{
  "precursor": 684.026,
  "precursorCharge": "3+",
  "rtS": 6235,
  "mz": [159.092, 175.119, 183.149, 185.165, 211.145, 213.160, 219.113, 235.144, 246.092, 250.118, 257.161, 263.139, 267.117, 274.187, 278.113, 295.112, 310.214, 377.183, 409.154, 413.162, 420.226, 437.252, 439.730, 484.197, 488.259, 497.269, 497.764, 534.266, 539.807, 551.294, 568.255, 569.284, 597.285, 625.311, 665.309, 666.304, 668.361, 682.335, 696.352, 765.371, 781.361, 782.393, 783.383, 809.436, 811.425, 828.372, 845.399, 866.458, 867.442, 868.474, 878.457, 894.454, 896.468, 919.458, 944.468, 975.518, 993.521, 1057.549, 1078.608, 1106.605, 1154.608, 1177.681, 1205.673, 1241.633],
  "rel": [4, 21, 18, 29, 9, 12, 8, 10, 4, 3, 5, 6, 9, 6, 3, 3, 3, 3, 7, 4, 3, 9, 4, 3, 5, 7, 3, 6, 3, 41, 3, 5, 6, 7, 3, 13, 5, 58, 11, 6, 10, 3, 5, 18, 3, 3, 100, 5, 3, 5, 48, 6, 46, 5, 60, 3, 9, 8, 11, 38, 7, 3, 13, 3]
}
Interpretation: IVSMH(cam)ALSPIVYMNYVR
Probability: 40%
Not ruled out: IVSM(cam)HALSPIVYMNYVR, 30%; something else, 30%
Too few site-determining ions to place the modification firmly.
Peak assignments, taking the likeliest candidate: 175.119 y1 | 183.149 internal PI-CO | 185.165 a2 | 211.145 internal PI | 213.160 b2 | 235.144 internal VY-CO | 246.092 internal MN | 250.118 internal NY-CO | 257.161 y2-NH3 | 263.139 internal VY | 267.117 internal YM-CO | 274.187 y2 | 278.113 internal NY | 295.112 internal YM | 310.214 internal PIV | 377.183 internal NYV | 409.154 internal YMN | 413.162 internal SMH(cam) | 420.226 y3-NH3 | 437.252 y3 | 439.730 b8-H2O++ | 484.197 internal SMH(cam)A | 488.259 b9-H2O++ | 497.269 b9++ | 534.266 y4-NH3 | 551.294 y4 | 625.311 b5 | 665.309 y5-NH3 | 668.361 a6 | 682.335 y5 | 696.352 b6 | 809.436 b7 | 828.372 y6-NH3 | 845.399 y6 | 868.474 a8 | 878.457 b8-H2O | 896.468 b8 | 919.458 y15++ | 944.468 y7 | 975.518 b9-H2O | 993.521 b9 | 1057.549 y8 | 1078.608 a10 | 1106.605 b10 | 1154.608 y9 | 1177.681 a11 | 1205.673 b11 | 1241.633 y10

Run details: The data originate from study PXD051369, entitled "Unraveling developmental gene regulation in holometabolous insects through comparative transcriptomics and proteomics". The sample was obtained from Bombyx mori. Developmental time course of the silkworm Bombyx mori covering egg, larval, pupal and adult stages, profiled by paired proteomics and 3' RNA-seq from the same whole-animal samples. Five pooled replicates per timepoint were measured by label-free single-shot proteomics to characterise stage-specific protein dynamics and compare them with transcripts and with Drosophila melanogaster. Conditions of this sample: material: whole animal; time: egg, freshly laid (white); stage: egg. Proteins were proteolysed with trypsin. The spectra come from Orbitrap Exploris 480, and fragmentation was by HCD.